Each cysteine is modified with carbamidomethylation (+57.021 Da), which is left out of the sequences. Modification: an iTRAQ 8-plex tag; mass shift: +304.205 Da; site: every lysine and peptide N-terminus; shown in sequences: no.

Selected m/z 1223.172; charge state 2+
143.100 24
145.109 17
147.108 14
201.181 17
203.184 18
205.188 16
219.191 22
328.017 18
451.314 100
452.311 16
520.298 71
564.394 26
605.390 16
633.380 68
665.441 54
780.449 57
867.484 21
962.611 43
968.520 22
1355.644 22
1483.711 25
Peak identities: 451.314 (y1+), 520.298 (b2+), 564.394 (y2+), 605.390 (a3+), 633.380 (b3+), 665.441 (y3+), 780.449 (b4+), 867.484 (b5+), 962.611 (y6+), 968.520 (b6+), 1355.644 (b10+), 1483.711 (b11+)
Leading candidate: SQIFSTASDNQPTVTIK [almost certain, 99%]
Modified residues: only the fixed ones | Intensity explained: 76% | Order taken from the database: S1-Q2, A7-N10, P12-V14

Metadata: Proteins were cut into peptides with trypsin. Measured on Q Exactive.